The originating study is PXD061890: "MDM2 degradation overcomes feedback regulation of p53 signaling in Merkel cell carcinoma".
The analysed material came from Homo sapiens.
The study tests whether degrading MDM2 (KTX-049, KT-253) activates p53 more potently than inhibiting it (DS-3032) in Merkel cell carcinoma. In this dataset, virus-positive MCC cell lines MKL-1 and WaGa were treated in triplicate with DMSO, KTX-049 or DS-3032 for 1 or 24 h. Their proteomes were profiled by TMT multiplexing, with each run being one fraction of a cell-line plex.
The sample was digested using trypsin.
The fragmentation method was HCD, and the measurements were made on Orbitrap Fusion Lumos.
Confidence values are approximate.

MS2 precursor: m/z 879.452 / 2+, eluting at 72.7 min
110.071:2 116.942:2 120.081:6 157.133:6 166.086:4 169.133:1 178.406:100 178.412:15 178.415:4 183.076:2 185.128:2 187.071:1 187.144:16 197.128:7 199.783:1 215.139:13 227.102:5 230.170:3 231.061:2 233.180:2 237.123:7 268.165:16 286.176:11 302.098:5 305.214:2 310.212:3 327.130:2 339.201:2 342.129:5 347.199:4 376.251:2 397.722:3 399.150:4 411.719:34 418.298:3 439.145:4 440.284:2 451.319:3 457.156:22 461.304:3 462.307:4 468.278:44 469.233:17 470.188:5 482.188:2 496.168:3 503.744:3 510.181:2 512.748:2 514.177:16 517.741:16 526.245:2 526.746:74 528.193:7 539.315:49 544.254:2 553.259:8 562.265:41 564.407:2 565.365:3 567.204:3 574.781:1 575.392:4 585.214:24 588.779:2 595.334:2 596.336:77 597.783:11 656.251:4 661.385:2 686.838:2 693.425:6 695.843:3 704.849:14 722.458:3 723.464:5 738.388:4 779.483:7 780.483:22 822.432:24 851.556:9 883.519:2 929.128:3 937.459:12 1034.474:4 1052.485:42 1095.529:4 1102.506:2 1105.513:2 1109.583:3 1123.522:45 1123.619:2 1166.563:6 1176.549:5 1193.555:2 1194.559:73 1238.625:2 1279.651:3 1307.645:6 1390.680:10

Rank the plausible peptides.
  [TMTpro]-YAGPEDDAAITLAF [confident]

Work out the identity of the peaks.
166.086 -> y_1 | 237.123 -> y_2 | 468.278 -> b_1 | 539.315 -> b_2 | 596.336 -> b_3 | 822.432 -> b_5 | 937.459 -> b_6 | 1052.485 -> b_7 | 1123.522 -> b_8 | 1194.559 -> b_9 | 1307.645 -> b_10 | 1034.474 -> b_7-H2O | 1105.513 -> b_8-H2O | 1176.549 -> b_9-H2O | 1390.680 -> b_11-H2O | 440.284 -> a_1 | 1095.529 -> a_8 | 1166.563 -> a_9 | 1279.651 -> a_10 | 268.165 -> internal-AIT-H2O | 286.176 -> internal-AIT | 302.098 -> internal-DDA | 342.129 -> internal-PED | 399.150 -> internal-GPED | 457.156 -> internal-PEDD | 528.193 -> internal-PEDDA | 120.081 -> F immonium | 305.214 -> tag ion

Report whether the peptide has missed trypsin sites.
Zero.

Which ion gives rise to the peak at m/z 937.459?
The peak at m/z 937.459 is b_6: the first 6 residues (YAGPED), charge 1+.

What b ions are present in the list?
b1, b2, b3, b5, b6, b7, b8, b9 and b10.